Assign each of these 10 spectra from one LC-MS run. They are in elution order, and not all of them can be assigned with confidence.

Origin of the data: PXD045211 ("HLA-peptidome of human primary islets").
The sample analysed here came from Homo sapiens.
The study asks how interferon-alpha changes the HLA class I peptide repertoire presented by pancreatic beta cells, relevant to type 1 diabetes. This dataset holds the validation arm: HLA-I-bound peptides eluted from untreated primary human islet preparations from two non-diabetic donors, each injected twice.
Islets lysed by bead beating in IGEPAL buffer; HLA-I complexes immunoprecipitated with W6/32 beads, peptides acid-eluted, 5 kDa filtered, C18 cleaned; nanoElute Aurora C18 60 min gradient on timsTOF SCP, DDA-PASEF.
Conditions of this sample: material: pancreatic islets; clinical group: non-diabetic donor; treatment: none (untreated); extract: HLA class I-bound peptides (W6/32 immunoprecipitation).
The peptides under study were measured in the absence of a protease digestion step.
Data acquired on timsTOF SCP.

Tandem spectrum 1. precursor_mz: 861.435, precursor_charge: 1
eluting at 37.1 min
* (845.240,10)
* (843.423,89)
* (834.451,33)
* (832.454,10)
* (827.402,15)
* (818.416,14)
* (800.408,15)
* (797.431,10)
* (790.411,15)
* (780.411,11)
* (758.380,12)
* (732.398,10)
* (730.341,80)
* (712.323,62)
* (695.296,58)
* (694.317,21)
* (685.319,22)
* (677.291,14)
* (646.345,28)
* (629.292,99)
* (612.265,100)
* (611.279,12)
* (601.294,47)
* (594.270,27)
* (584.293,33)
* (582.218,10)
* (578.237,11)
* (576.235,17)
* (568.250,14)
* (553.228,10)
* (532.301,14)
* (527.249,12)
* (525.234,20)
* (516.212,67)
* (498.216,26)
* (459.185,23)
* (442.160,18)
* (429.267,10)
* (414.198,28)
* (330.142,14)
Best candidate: SQNEGLTI (good, 95%)
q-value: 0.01; Measured neutral mass: 860.428 Da
What each peak is:
* (845.240,10) unknown
* (843.423,89) prec-H2O
* (834.451,33) unknown
* (832.454,10) unknown
* (827.402,15) unknown
* (818.416,14) unknown
* (800.408,15) unknown
* (797.431,10) unknown
* (790.411,15) unknown
* (780.411,11) unknown
* (758.380,12) unknown
* (732.398,10) unknown
* (730.341,80) b7
* (712.323,62) unknown
* (695.296,58) unknown
* (694.317,21) unknown
* (685.319,22) unknown
* (677.291,14) unknown
* (646.345,28) y6
* (629.292,99) b6
* (612.265,100) b6-NH3
* (611.279,12) b6-H2O
* (601.294,47) a6
* (594.270,27) unknown
* (584.293,33) unknown
* (582.218,10) unknown
* (578.237,11) unknown
* (576.235,17) unknown
* (568.250,14) unknown
* (553.228,10) unknown
* (532.301,14) y5
* (527.249,12) unknown
* (525.234,20) unknown
* (516.212,67) b5
* (498.216,26) unknown
* (459.185,23) b4
* (442.160,18) b4-NH3
* (429.267,10) unknown
* (414.198,28) int. NEGL
* (330.142,14) b3

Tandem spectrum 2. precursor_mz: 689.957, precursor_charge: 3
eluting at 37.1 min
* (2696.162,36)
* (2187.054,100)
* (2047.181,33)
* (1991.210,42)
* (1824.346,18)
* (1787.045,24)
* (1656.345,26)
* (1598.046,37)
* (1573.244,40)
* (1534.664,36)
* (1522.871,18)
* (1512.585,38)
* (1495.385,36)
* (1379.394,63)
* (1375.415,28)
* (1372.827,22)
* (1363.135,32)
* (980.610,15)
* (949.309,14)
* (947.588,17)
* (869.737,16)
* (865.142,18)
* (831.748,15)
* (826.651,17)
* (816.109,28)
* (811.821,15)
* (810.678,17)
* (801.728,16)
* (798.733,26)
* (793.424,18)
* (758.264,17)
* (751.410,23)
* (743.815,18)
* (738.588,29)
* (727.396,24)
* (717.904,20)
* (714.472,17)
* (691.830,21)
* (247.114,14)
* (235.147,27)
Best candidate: no confident match
Measured neutral mass: 2066.849 Da

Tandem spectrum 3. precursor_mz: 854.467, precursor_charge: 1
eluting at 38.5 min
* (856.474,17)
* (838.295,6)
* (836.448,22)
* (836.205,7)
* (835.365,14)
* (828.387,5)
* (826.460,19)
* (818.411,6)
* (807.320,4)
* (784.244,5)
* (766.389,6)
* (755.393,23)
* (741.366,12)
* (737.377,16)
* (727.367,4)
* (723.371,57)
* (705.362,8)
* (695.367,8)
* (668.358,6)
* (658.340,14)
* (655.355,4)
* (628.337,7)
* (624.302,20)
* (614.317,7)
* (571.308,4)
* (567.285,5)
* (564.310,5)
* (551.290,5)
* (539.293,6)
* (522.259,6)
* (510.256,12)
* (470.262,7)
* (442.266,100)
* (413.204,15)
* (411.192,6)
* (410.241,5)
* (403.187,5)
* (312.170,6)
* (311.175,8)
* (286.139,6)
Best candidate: VPSEPGGVL (firm, 99%)
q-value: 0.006; Measured neutral mass: 853.460 Da
What each peak is:
* (856.474,17) unknown
* (838.295,6) unknown
* (836.448,22) prec-H2O
* (836.205,7) unknown
* (835.365,14) unknown
* (828.387,5) unknown
* (826.460,19) unknown
* (818.411,6) unknown
* (807.320,4) unknown
* (784.244,5) unknown
* (766.389,6) unknown
* (755.393,23) y8
* (741.366,12) unknown
* (737.377,16) y8-H2O
* (727.367,4) unknown
* (723.371,57) b8
* (705.362,8) b8-H2O
* (695.367,8) a8
* (668.358,6) unknown
* (658.340,14) y7
* (655.355,4) unknown
* (628.337,7) unknown
* (624.302,20) b7
* (614.317,7) unknown
* (571.308,4) y6
* (567.285,5) unknown
* (564.310,5) unknown
* (551.290,5) unknown
* (539.293,6) unknown
* (522.259,6) unknown
* (510.256,12) b5
* (470.262,7) unknown
* (442.266,100) y5
* (413.204,15) b4
* (411.192,6) int. PSEP
* (410.241,5) unknown
* (403.187,5) unknown
* (312.170,6) unknown
* (311.175,8) int. PGGV
* (286.139,6) unknown

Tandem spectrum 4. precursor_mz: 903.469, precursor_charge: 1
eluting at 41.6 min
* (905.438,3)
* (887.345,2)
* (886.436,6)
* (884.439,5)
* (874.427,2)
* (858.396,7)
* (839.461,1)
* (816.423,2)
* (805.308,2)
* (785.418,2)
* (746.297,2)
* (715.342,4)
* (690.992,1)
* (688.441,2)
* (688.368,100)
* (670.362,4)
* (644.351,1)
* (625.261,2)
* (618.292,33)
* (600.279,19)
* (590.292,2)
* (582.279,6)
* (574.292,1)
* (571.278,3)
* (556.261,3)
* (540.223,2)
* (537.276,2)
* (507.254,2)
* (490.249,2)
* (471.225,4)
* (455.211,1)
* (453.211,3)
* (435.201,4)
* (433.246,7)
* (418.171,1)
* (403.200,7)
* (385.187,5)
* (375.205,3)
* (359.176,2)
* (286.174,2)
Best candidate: SQPGTFPAV (good, 95%)
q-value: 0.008; Measured neutral mass: 902.462 Da
What each peak is:
* (905.438,3) unknown
* (887.345,2) unknown
* (886.436,6) prec-NH3
* (884.439,5) unknown
* (874.427,2) unknown
* (858.396,7) unknown
* (839.461,1) unknown
* (816.423,2) y8
* (805.308,2) unknown
* (785.418,2) unknown
* (746.297,2) unknown
* (715.342,4) b7
* (690.992,1) unknown
* (688.441,2) unknown
* (688.368,100) y7
* (670.362,4) y7-H2O
* (644.351,1) unknown
* (625.261,2) unknown
* (618.292,33) b6
* (600.279,19) b6-H2O
* (590.292,2) a6
* (582.279,6) unknown
* (574.292,1) unknown
* (571.278,3) unknown
* (556.261,3) unknown
* (540.223,2) unknown
* (537.276,2) unknown
* (507.254,2) unknown
* (490.249,2) unknown
* (471.225,4) b5
* (455.211,1) unknown
* (453.211,3) b5-H2O
* (435.201,4) unknown
* (433.246,7) y4
* (418.171,1) unknown
* (403.200,7) int. PGTF
* (385.187,5) unknown
* (375.205,3) unknown
* (359.176,2) unknown
* (286.174,2) y3

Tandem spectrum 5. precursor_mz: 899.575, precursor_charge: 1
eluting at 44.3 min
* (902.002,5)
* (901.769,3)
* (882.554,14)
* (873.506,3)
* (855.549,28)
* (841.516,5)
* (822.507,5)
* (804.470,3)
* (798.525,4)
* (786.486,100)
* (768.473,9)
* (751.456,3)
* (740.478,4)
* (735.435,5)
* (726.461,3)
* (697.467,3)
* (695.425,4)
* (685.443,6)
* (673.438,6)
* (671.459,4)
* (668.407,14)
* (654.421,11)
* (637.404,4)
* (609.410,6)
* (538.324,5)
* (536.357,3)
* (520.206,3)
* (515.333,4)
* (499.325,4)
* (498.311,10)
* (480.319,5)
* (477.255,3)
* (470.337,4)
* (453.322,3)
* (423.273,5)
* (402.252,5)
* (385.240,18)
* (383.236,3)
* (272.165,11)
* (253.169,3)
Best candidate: TIGLIRNL (fair, 75%); or LTGLIRNL (speculative, 10%)
The fragments do not clearly separate these candidates.
Measured neutral mass: 898.568 Da
What each peak is for the first candidate:
* (902.002,5) unknown
* (901.769,3) unknown
* (882.554,14) prec-NH3
* (873.506,3) unknown
* (855.549,28) unknown
* (841.516,5) unknown
* (822.507,5) unknown
* (804.470,3) unknown
* (798.525,4) y7
* (786.486,100) unknown
* (768.473,9) b7
* (751.456,3) b7-NH3
* (740.478,4) a7
* (735.435,5) unknown
* (726.461,3) unknown
* (697.467,3) unknown
* (695.425,4) unknown
* (685.443,6) y6
* (673.438,6) unknown
* (671.459,4) unknown
* (668.407,14) y6-NH3
* (654.421,11) b6
* (637.404,4) b6-NH3
* (609.410,6) unknown
* (538.324,5) unknown
* (536.357,3) unknown
* (520.206,3) unknown
* (515.333,4) y4
* (499.325,4) unknown
* (498.311,10) b5
* (480.319,5) b5-H2O
* (477.255,3) unknown
* (470.337,4) a5
* (453.322,3) unknown
* (423.273,5) unknown
* (402.252,5) y3
* (385.240,18) b4
* (383.236,3) unknown
* (272.165,11) b3
* (253.169,3) unknown

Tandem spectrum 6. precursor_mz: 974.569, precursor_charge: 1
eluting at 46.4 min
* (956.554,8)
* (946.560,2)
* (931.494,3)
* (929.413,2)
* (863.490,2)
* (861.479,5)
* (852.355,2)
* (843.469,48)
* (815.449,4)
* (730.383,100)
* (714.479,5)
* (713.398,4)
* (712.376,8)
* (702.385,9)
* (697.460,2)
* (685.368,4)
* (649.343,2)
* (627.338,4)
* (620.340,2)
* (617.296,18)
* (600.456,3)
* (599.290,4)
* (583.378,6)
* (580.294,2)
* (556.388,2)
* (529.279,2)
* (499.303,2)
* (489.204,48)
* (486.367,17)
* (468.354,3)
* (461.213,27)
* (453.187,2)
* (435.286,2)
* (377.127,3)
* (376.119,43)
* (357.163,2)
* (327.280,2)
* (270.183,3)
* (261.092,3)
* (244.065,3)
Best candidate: MEDIKILI (good, 95%)
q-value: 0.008; Measured neutral mass: 973.562 Da
What each peak is:
* (956.554,8) prec-H2O
* (946.560,2) unknown
* (931.494,3) unknown
* (929.413,2) unknown
* (863.490,2) unknown
* (861.479,5) unknown
* (852.355,2) unknown
* (843.469,48) b7
* (815.449,4) unknown
* (730.383,100) b6
* (714.479,5) y6
* (713.398,4) unknown
* (712.376,8) b6-H2O
* (702.385,9) a6
* (697.460,2) unknown
* (685.368,4) unknown
* (649.343,2) unknown
* (627.338,4) unknown
* (620.340,2) unknown
* (617.296,18) b5
* (600.456,3) unknown
* (599.290,4) b5-H2O
* (583.378,6) unknown
* (580.294,2) unknown
* (556.388,2) unknown
* (529.279,2) unknown
* (499.303,2) unknown
* (489.204,48) b4
* (486.367,17) y4
* (468.354,3) y4-H2O
* (461.213,27) a4
* (453.187,2) unknown
* (435.286,2) unknown
* (377.127,3) b3 13C
* (376.119,43) b3
* (357.163,2) unknown
* (327.280,2) unknown
* (270.183,3) unknown
* (261.092,3) b2
* (244.065,3) unknown

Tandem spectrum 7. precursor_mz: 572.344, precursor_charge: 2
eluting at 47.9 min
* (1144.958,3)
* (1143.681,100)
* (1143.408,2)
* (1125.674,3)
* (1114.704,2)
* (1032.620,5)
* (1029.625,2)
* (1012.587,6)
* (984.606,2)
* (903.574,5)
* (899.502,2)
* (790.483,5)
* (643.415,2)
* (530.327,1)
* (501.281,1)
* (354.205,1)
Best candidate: [-17.0265]-QLLYLRELL (good, 90%)
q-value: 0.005; Measured neutral mass: 1142.673 Da
What each peak is:
* (1144.958,3) unknown
* (1143.681,100) prec
* (1143.408,2) unknown
* (1125.674,3) unknown
* (1114.704,2) unknown
* (1032.620,5) y8
* (1029.625,2) unknown
* (1012.587,6) b8
* (984.606,2) unknown
* (903.574,5) unknown
* (899.502,2) b7
* (790.483,5) unknown
* (643.415,2) y5
* (530.327,1) y4
* (501.281,1) b4
* (354.205,1) unknown

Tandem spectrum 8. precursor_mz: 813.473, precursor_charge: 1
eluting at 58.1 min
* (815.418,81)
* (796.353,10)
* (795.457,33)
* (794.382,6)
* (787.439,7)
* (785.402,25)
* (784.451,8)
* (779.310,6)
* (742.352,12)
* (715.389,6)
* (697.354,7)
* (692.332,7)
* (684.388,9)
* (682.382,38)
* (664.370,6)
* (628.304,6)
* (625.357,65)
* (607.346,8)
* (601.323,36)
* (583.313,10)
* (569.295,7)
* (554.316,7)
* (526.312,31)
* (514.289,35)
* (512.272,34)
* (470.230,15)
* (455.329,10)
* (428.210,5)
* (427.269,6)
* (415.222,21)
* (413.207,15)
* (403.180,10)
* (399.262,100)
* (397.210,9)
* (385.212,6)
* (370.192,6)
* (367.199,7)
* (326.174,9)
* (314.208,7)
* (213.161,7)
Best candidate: VISDPLGL (good, 95%)
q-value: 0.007; Measured neutral mass: 812.466 Da
What each peak is:
* (815.418,81) unknown
* (796.353,10) unknown
* (795.457,33) prec-H2O
* (794.382,6) unknown
* (787.439,7) unknown
* (785.402,25) unknown
* (784.451,8) unknown
* (779.310,6) unknown
* (742.352,12) unknown
* (715.389,6) unknown
* (697.354,7) unknown
* (692.332,7) unknown
* (684.388,9) unknown
* (682.382,38) b7
* (664.370,6) b7-H2O
* (628.304,6) unknown
* (625.357,65) b6
* (607.346,8) b6-H2O
* (601.323,36) y6
* (583.313,10) y6-H2O
* (569.295,7) unknown
* (554.316,7) unknown
* (526.312,31) unknown
* (514.289,35) y5
* (512.272,34) b5
* (470.230,15) unknown
* (455.329,10) unknown
* (428.210,5) unknown
* (427.269,6) unknown
* (415.222,21) b4
* (413.207,15) int. ISDP
* (403.180,10) unknown
* (399.262,100) y4
* (397.210,9) b4-H2O
* (385.212,6) unknown
* (370.192,6) unknown
* (367.199,7) unknown
* (326.174,9) int. DPL
* (314.208,7) unknown
* (213.161,7) b2

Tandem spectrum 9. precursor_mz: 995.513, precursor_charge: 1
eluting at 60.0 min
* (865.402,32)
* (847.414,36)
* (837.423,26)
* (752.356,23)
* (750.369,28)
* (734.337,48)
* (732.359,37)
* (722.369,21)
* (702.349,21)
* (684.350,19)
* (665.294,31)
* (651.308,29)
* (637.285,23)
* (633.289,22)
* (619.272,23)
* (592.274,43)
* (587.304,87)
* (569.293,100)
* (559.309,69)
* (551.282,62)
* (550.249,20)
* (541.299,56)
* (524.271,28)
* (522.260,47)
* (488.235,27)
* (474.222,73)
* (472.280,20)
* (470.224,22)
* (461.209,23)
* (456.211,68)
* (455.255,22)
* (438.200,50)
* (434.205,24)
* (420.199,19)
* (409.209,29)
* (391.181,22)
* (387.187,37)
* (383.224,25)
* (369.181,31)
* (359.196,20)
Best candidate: SLADSLYNL (good, 95%)
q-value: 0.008; Measured neutral mass: 994.506 Da
What each peak is:
* (865.402,32) unknown
* (847.414,36) unknown
* (837.423,26) unknown
* (752.356,23) unknown
* (750.369,28) b7
* (734.337,48) unknown
* (732.359,37) b7-H2O
* (722.369,21) a7
* (702.349,21) unknown
* (684.350,19) unknown
* (665.294,31) unknown
* (651.308,29) unknown
* (637.285,23) unknown
* (633.289,22) unknown
* (619.272,23) unknown
* (592.274,43) unknown
* (587.304,87) b6
* (569.293,100) b6-H2O
* (559.309,69) a6
* (551.282,62) unknown
* (550.249,20) unknown
* (541.299,56) unknown
* (524.271,28) unknown
* (522.260,47) unknown
* (488.235,27) unknown
* (474.222,73) b5
* (472.280,20) unknown
* (470.224,22) unknown
* (461.209,23) unknown
* (456.211,68) b5-H2O
* (455.255,22) unknown
* (438.200,50) unknown
* (434.205,24) unknown
* (420.199,19) unknown
* (409.209,29) y3
* (391.181,22) unknown
* (387.187,37) b4
* (383.224,25) unknown
* (369.181,31) b4-H2O
* (359.196,20) a4

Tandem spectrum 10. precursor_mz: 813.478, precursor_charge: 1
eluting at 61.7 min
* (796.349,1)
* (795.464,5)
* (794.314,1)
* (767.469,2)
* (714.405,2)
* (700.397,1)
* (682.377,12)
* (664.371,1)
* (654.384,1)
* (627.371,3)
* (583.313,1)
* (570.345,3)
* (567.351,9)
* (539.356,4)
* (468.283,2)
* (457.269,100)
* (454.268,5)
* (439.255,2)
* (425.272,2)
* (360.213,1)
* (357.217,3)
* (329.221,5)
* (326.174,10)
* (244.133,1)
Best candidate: VSGLPLDI (firm, 98%)
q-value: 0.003; Measured neutral mass: 812.471 Da
What each peak is:
* (796.349,1) unknown
* (795.464,5) prec-H2O
* (794.314,1) unknown
* (767.469,2) unknown
* (714.405,2) y7
* (700.397,1) unknown
* (682.377,12) b7
* (664.371,1) b7-H2O
* (654.384,1) a7
* (627.371,3) y6
* (583.313,1) unknown
* (570.345,3) y5
* (567.351,9) b6
* (539.356,4) a6
* (468.283,2) unknown
* (457.269,100) y4
* (454.268,5) b5
* (439.255,2) y4-H2O
* (425.272,2) unknown
* (360.213,1) y3
* (357.217,3) b4
* (329.221,5) a4
* (326.174,10) int. PLD
* (244.133,1) b3